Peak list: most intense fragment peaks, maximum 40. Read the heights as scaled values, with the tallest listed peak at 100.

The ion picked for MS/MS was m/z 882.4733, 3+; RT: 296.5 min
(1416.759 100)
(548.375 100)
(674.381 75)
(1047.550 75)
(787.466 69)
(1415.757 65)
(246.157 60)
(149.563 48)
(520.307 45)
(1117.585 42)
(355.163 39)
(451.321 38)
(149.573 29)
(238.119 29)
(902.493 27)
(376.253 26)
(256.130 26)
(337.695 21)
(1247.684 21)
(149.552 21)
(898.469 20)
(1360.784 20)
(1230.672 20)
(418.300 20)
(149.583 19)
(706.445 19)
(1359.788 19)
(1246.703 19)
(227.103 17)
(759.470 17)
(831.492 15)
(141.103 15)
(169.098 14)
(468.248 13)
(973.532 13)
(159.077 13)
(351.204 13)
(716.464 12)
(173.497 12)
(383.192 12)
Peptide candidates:
#1 (tmtpro)-ASGPGLN(deam)ASGIPASLPVEFTIDAR, 90%
Mods: a TMTpro tag on the N-terminus and deamidation on N7; Formula: C111[13C]7H190N28[15N]2O38; Error: -2.0 ppm; Matched intensity: 58%; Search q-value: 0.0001; Protein match: Filamin-C (Flnc, Q8VHX6); Residues the ladder does not order: S2-G3, P4-G5, S9-G10, P12-L15, P16-D22, A23-R24
Peak annotations:
141.103 internal PA-CO
159.077 internal AS
169.098 internal PA
238.119 internal PAS-H2O
246.157 y_2
256.130 internal PAS
376.253 b_1
383.192 internal PGLN(deam)
520.307 b_3
674.381 b_5
759.470 a_6
787.466 b_6
902.493 b_7
973.532 b_8
1047.550 y_9
1117.585 b_10
1230.672 b_11
1415.757 y_13
1416.759 y_13 isotope

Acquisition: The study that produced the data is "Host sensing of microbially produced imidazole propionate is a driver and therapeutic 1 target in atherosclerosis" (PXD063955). This sample is of Mus musculus origin. The study tests whether the microbial metabolite imidazole propionate (ImP) drives atherosclerosis through the imidazoline-1 receptor in myeloid cells. Mouse bone marrow-derived macrophages and embryonic fibroblasts were treated in vitro with or without ImP (10 µM), with or without the receptor antagonist AGN192403, for 3 h, then analysed by proteomics and phosphoproteomics. For digestion, trypsin was used. The mass spectrometer used was Orbitrap Fusion, with HCD as the fragmentation method.